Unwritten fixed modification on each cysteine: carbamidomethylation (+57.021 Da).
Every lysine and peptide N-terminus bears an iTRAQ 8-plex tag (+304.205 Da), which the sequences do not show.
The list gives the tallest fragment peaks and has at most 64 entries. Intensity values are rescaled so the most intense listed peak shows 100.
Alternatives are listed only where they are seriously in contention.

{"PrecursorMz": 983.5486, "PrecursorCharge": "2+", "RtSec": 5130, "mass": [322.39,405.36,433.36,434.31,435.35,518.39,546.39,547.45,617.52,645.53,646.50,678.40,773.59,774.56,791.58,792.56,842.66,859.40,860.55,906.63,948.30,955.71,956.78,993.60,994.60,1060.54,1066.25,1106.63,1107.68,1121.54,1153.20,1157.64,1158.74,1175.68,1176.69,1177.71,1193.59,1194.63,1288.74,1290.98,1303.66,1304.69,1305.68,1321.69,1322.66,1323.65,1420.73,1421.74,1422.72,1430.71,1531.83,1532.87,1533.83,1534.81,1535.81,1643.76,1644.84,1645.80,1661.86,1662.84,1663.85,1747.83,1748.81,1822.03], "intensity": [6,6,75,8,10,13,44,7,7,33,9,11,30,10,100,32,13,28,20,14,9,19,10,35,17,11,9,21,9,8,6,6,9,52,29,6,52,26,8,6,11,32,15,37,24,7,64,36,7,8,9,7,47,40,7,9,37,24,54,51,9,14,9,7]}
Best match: QIVQSISDLNEIFR [99%]
PTMs: only the fixed ones; Theoretical neutral mass: 1965.0838 Da; Residues whose order the peaks leave open: N10-E11, F13-R14
What each peak is: y2+ = 322.39 | y3+ = 435.35 | y5+ = 678.40 | y6+ = 791.58 | y7+ = 906.63 | y8+ = 993.60 | y9+ = 1106.63 | y10+ = 1193.59 | y11+ = 1321.69 | y12+ = 1420.73 | y13+ = 1533.83 | b1+ = 433.36 | b2+ = 546.39 | b3+ = 645.53 | b4+ = 773.59 | b5+ = 860.55 | b7+ = 1060.54 | b8+ = 1175.68 | b9+ = 1288.74 | b11+ = 1531.83 | b12+ = 1644.84 | y11-H2O+ = 1303.66 | y11-NH3+ = 1304.69 | b5-H2O+ = 842.66 | b6-H2O+ = 955.71 | b8-H2O+ = 1157.64 | b8-NH3+ = 1158.74 | a1+ = 405.36 | a2+ = 518.39 | a3+ = 617.52 | b1+ 13C = 434.31 | b2+ 13C = 547.45 | b3+ 13C = 646.50 | b4+ 13C = 774.56 | y6+ 13C = 792.56 | b6-H2O+ 13C = 956.78 | y8+ 13C = 994.60 | y9+ 13C = 1107.68 | b8+ 13C = 1176.69 | y10+ 13C = 1194.63 | y11-NH3+ 13C = 1305.68 | y11+ 13C = 1322.66 | y12+ 13C = 1421.74 | b11+ 13C = 1532.87 | y13+ 13C = 1534.81 | b12+ 13C = 1645.80

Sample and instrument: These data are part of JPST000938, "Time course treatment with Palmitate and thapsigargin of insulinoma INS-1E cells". The specimen is from Rattus rattus. The sample: material: INS-1E insulinoma cells; strain: INS-1E. Digestion protease: trypsin. Tandem mass spectra were obtained on LTQ Orbitrap Velos by means of CID fragmentation. Fragment tolerance: 0.5 m/z.